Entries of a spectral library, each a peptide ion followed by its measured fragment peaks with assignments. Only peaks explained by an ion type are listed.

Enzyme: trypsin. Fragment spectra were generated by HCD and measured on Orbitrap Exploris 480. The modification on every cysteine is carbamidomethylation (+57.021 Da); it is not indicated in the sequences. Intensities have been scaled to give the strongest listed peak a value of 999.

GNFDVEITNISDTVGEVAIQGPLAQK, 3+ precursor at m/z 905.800
[613.366, 999] "y6"; [925.546, 558] "y9"; [854.509, 412] "y8"; [1210.680, 378] "y12"; [741.425, 328] "y7"; [724.400, 321] "y7-NH3"; [556.345, 301] "y5"; [533.236, 204] "b5";
[346.209, 192] "y3"; [172.072, 191] "b2"; [120.081, 173] "F immonium"; [1024.616, 170] "y10"; [258.145, 157] "y2-NH3"; [275.172, 153] "y2"; [434.167, 148] "b4"; [662.278, 147] "b6";
[775.362, 143] "b7"; [147.113, 139] "y1"; [1103.537, 118] "b10"; [286.140, 107] "internal-VGE"; [758.336, 89] "b7-NH3"; [187.071, 89] "internal-GE"; [129.102, 87] "y1-H2O"; [645.252, 87] "b6-NH3";
[417.140, 84] "b4-NH3"; [257.161, 81] "y2-H2O"; [329.182, 81] "y3-NH3"; [216.098, 74] "internal-TN"; [357.177, 74] "internal-GEVA"; [130.086, 73] "y1-NH3"; [1153.659, 71] "y11"; [516.209, 68] "b5-NH3";
[157.133, 66] "internal-AI-CO"; [1086.511, 64] "b10-NH3"; [319.140, 64] "b3"; [505.240, 63] "a5"; [201.123, 61] "internal-IS"; [876.408, 58] "b8"; [286.104, 57] "internal-SDT-H2O"; [229.119, 53] "internal-VE";
[339.203, 53] "internal-GPLA"; [268.166, 51] "internal-GPL"; [155.045, 47] "b2-NH3"; [242.150, 46] "internal-IQ"; [185.128, 45] "internal-AI"; [1309.750, 45] "y13"; [171.113, 40] "internal-VA"; [908.521, 40] "y9-NH3";
[990.451, 39] "b9"; [410.240, 38] "internal-PLAQ"; [263.103, 38] "internal-FD"; [304.114, 38] "internal-SDT"; [458.226, 38] "internal-EITN"; [973.428, 37] "b9-NH3"; [200.139, 37] "internal-NI-CO"; [859.384, 37] "b8-NH3";
[1612.856, 36] "y16"; [1193.662, 36] "y12-NH3"; [972.443, 36] "b9-H2O"; [228.135, 35] "internal-NI"; [442.266, 34] "y4-NH3"; [200.103, 33] "internal-AQ"; [155.081, 32] "internal-GP"; [173.128, 32] "internal-IS-CO";
[215.139, 31] "internal-IT"; [344.145, 31] "internal-DVE"
P(correct): 99%

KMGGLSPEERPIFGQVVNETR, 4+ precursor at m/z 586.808
[519.252, 999] "y4"; [120.081, 980] "F immonium"; [618.319, 845] "y5"; [814.417, 774] "b15++"; [175.119, 447] "y1"; [717.389, 432] "y6"; [648.343, 327] "b12++"; [750.387, 284] "b14++";
[276.168, 283] "y2"; [721.880, 199] "b13++"; [574.300, 166] "b6"; [863.951, 144] "b16++"; [158.092, 122] "y1-NH3"; [405.209, 122] "y3"; [502.227, 117] "y4-NH3"; [487.271, 110] "b5"
P(correct): 99%

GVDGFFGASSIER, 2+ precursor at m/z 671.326
[129.102, 999] "a2"; [866.436, 996] "y8"; [719.368, 982] "y7"; [120.081, 891] "F immonium"; [175.119, 565] "y1"; [1185.553, 272] "y11"; [157.097, 261] "b2"; [1070.527, 209] "y10";
[591.311, 204] "y5"; [662.349, 161] "y6"; [320.124, 119] "internal-DGF"; [272.124, 86] "b3"; [504.282, 80] "y4"; [158.092, 73] "y1-NH3"; [112.087, 58] "R-NH3 immonium"; [304.162, 54] "y2"
P(correct): 99%

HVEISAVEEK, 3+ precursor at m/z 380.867
[110.071, 999] "H immonium"; [348.167, 843] "b3-H2O"; [147.113, 791] "y1"; [366.177, 790] "b3"; [387.187, 762] "y3-H2O"; [129.102, 706] "y1-H2O"; [237.135, 671] "b2"; [504.266, 561] "y4";
[548.284, 455] "b5-H2O"; [258.145, 424] "y2-H2O"; [276.155, 422] "y2"; [130.086, 409] "y1-NH3"; [575.302, 368] "y5"; [479.262, 349] "b4"; [209.140, 324] "a2"; [405.198, 302] "y3";
[240.134, 197] "b4++"; [662.335, 186] "y6"; [566.294, 144] "b5"; [619.319, 131] "b6-H2O"; [451.267, 96] "a4"; [274.646, 96] "b5-H2O++"; [637.331, 93] "b6"
P(correct): 99%

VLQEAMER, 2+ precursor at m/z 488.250
[175.119, 999] "y1"; [158.092, 177] "y1-NH3"; [876.429, 150] "y7"; [763.341, 112] "y6"; [112.087, 92] "R-NH3 immonium"; [185.165, 89] "a2"; [635.280, 65] "y5"; [506.239, 53] "y4";
[157.108, 40] "y1-H2O"; [213.160, 39] "b2"; [438.721, 36] "y7++"; [373.168, 30] "y6-H2O++"; [435.203, 23] "y3"
P(correct): 99%

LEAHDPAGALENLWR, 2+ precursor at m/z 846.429
[1126.599, 999] "y10"; [566.257, 342] "b5"; [1241.628, 218] "y11"; [253.094, 208] "internal-HD"; [110.071, 207] "H immonium"; [324.130, 200] "internal-AHD"; [423.235, 110] "a4"; [209.103, 91] "internal-AH";
[451.230, 89] "b4"; [958.510, 81] "y8"; [689.847, 71] "y12++"; [181.108, 70] "internal-AH-CO"; [175.119, 61] "y1"; [243.134, 56] "b2"; [1029.548, 54] "y9"; [588.325, 49] "y4";
[453.173, 45] "internal-EAHD"; [725.366, 45] "y13++"; [830.452, 42] "y6"; [215.139, 37] "a2"; [1109.578, 32] "y10-NH3"; [717.367, 27] "y5"; [901.490, 26] "y7"; [548.247, 22] "b5-H2O";
[361.198, 20] "y2"; [734.346, 18] "b7"; [1378.686, 18] "y12"; [1108.593, 15] "y10-H2O"; [563.803, 15] "y10++"; [837.921, 15] "precursor-NH3++"; [862.405, 15] "b9"; [314.171, 14] "b3";
[338.146, 14] "internal-EAH"; [789.886, 14] "y14++"; [1224.609, 13] "y11-NH3"; [159.092, 12] "W immonium"; [1223.616, 11] "y11-H2O"; [344.172, 11] "y2-NH3"; [1449.725, 11] "y13"; [474.283, 11] "y3"
P(correct): 99%